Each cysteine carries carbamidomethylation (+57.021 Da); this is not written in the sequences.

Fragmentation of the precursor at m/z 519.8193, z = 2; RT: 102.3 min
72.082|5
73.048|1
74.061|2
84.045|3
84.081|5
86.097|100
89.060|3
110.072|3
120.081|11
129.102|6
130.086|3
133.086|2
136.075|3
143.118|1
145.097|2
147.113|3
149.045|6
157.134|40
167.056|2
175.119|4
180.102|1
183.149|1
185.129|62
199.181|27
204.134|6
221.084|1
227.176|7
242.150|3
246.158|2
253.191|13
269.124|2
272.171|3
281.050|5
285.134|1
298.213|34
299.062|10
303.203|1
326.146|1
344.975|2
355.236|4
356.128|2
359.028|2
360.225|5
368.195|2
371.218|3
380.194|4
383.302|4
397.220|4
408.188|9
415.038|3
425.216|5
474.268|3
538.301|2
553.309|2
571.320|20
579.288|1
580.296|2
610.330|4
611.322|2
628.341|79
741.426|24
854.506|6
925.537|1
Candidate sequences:
1. IALIGPNGVGK | 0.99
Modified residues: none; Formula: C47H83N13O13; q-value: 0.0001; Observed mass: 1037.624 Da; Stretches of unproven order: I1-A2
Ion assignments: 147.11 -> y1+, 204.13 -> y2+, 303.20 -> y3+, 360.23 -> y4+, 474.27 -> y5+, 571.32 -> y6+, 628.34 -> y7+, 741.43 -> y8+, 371.22 -> y8++, 854.51 -> y9+, 185.13 -> b2+, 298.21 -> b3+, 129.10 -> y1-H2O+, 130.09 -> y1-NH3+, 157.13 -> a2+, 199.18 -> int(LI-CO), 227.18 -> int(LI), 269.12 -> int(GPN), 326.15 -> int(GPNG), 355.24 -> int(ALIG), 368.20 -> int(PNGV), 425.22 -> int(PNGVG), 72.08 -> V immonium, 84.08 -> K-NH3 immonium, 86.10 -> L/I immonium

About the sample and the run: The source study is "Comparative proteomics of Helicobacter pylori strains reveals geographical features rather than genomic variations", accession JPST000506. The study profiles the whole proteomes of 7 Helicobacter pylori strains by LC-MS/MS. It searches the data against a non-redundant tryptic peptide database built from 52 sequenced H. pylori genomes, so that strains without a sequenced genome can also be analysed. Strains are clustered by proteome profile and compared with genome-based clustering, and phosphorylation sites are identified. Experimental condition: organism: Helicobacter pylori. Proteins were subjected to digestion with trypsin.